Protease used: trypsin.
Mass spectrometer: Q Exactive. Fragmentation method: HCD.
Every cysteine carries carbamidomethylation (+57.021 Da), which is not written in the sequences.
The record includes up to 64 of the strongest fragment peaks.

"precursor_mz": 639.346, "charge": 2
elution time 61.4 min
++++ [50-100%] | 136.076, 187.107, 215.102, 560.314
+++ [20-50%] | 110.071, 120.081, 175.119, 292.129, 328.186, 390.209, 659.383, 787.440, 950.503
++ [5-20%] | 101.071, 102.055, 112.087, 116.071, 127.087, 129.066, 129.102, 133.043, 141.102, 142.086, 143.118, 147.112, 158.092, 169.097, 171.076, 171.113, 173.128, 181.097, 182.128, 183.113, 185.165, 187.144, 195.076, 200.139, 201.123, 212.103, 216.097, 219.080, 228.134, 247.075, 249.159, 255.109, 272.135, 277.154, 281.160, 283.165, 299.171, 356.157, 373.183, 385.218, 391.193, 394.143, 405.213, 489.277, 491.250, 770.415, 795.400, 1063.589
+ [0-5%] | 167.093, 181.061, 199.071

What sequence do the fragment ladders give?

For precursor m/z 639.346 and charge 2+: neutral mass 1276.677 Da.

y series, read from the C-terminus, beginning at water plus a proton (19.018):
y1 175.119: +156.101 = R
y3 390.209: +215.090 = a gap that could be N + T, or Q + S
y4 489.277: +99.068 = V
y5 560.314: +71.037 = A
y6 659.383: +99.069 = V
y7 787.440: +128.057 = Q
y8 950.503: +163.063 = Y
y9 1063.589: +113.086 = L/I
From: last y ion; to: whole peptide (MH+); difference: 214.10 = a gap that could be D + V

b series | from N-terminus | start H+ (1.007):
b2 215.102: +214.095 = a gap that could be D + V
b3 328.186: +113.084 = L/I
b4 491.250: +163.064 = Y

The steps fix <gap 214.095>LYQVAV<gap 215.090>R, where a mass stands for residues that they leave open. L stands for leucine or isoleucine, which have the same mass.

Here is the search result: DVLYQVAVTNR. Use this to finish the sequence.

The gap of 214.095 is DV, calculated 214.095.
The gap of 215.090 is TN, calculated 215.091.
Whole peptide: calculated 1276.678 Da, measured 1276.677.

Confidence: 99%
Peak annotations:
y1	175.119
y3	390.209
y4	489.277
y5	560.314
y6	659.383
y7	787.440
y8	950.503
y9	1063.589
b2	215.102
b3	328.186
b4	491.250
y1-NH3	158.092
y2-NH3	272.135
y3-NH3	373.183
y7-NH3	770.415
y7-H2O++	385.218
a2	187.107
internal VA-CO	143.118
internal VA	171.113
internal VT-CO	173.128
internal VT-H2O	183.113
internal QV-CO	200.139
internal VT	201.123
internal TN	216.097
internal QV	228.134
internal LY-CO	249.159
internal LY	277.154
internal YQ	292.129
internal QVA	299.171
internal LYQ	405.213
Imm-Q	101.071
Imm-R-NH3	112.087
Imm-Y	136.076